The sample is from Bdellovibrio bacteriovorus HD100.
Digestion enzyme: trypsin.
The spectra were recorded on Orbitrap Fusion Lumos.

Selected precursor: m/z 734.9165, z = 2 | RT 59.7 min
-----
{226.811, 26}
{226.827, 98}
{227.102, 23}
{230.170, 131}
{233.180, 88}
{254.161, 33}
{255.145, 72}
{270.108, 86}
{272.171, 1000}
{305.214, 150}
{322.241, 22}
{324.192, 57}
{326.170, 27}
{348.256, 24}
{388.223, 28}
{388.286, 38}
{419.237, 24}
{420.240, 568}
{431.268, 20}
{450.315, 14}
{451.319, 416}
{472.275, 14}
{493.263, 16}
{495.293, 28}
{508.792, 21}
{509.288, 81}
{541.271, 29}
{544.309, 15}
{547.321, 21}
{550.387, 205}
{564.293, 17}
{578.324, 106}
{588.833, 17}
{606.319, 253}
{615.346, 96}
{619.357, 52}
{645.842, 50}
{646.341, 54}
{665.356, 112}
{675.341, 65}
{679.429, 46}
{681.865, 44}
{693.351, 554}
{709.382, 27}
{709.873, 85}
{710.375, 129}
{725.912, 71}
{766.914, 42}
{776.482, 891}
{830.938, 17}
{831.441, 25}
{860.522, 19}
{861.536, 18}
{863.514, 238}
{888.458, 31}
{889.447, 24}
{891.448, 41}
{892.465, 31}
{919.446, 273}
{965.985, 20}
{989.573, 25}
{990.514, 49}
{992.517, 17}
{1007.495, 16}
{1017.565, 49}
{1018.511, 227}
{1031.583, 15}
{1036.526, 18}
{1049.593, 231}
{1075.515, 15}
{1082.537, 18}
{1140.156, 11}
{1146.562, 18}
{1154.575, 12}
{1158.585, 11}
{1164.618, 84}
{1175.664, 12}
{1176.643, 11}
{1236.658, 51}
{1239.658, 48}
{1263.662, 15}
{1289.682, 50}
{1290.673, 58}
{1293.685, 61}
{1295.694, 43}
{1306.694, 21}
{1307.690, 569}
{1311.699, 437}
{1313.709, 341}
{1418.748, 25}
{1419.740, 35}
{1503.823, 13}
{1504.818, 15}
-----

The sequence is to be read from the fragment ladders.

For precursor m/z 734.9165 and charge 2+: neutral mass 1467.818 Da.

y series, C-terminal end first, starting from the mass of water plus a proton (19.018):
y1 451.319: +432.301 = K(+304.21)
y2 550.387: +99.068 = V
y3 679.429: +129.042 = E
y4 776.482: +97.053 = P
y5 863.514: +87.032 = S
y6 1049.593: +186.079 = W
From: last y ion; to: whole peptide (MH+); difference: 419.23 = D with the terminal +304.21

The b ladder begins at 1.007 (a proton) and is read from the N-terminus:
b1 420.240: +419.233 = D with the terminal +304.21
b2 606.319: +186.079 = W
b3 693.351: +87.032 = S
b5 919.446: +226.095 = perhaps E + P (order unknown)
b6 1018.511: +99.065 = V
Gap from the last b ion to MH+ - H2O: 432.30 = K(+304.21)

The matched sequence, (+304.21)-DWSPEVK(+304.21), has a theoretical mass of 1467.822 Da.

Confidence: 99%
What each peak is: 776.482: y4; 420.240: b1; 693.351: b3; 451.319: y1; 919.446: b5; 606.319: b2; 863.514: y5; 1049.593: y6; 1018.511: b6; 550.387: y2; 305.214: whole tag; 665.356: a3; 578.324: a2; 725.912: precursor-H2O++; 675.341: b3-H2O; 990.514: a6; 679.429: y3; 891.448: a5; 326.170: int PEV; 227.102: int PE; 1031.583: y6-H2O